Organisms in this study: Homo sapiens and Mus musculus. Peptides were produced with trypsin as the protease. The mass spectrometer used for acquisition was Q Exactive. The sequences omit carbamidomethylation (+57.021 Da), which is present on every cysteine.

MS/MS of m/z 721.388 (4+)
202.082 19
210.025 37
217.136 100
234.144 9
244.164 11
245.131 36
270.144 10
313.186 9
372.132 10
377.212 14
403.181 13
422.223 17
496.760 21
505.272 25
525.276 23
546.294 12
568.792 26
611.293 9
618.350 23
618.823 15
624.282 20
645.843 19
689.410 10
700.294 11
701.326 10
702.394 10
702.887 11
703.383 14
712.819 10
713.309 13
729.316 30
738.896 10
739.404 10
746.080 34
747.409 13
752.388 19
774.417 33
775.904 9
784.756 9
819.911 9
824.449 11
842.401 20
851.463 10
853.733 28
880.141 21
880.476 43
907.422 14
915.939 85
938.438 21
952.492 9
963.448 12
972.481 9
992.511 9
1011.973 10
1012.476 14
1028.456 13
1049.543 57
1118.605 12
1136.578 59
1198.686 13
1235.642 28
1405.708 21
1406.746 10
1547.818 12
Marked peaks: {"y2 +SK": 234.14, "y4 +TS": 422.22, "y6 +SD": 624.28, "y9 +SLK": 952.49, "y10 +P": 1049.54, "y10(2+)": 525.28, "y11 +S": 1136.58, "y11(2+)": 568.79, "y12 +V": 1235.64, "y14(2+) +GL": 703.38, "y15(2+) +A": 738.90, "y16 +A": 1547.82, "y16(2+)": 774.42, "y22(2+)": 1118.61, "y22(3+)": 746.08, "y26(3+)": 880.14, "b2 +LM": 245.13, "b11(2+)": 618.82, "b13 +VA": 1406.75, "b16(2+) +AGL": 824.45, "a2": 217.14, "int(AAGL)": 313.19, "int(STVD)": 403.18, "int(PKLNHV)": 689.41, "y15(2+) M+1": 739.40, "y26(3+) M+1": 880.48}
Suggested sequence: LMSTVDPKLNHVAAGLVSPSLKSDTSSK
Estimated confidence: almost certain
Modified residues: none | Molecular formula: C124H212N34O42S | Monoisotopic mass: 2881.5219 Da | Explained intensity: 50% | Bonds covered: 13 of 27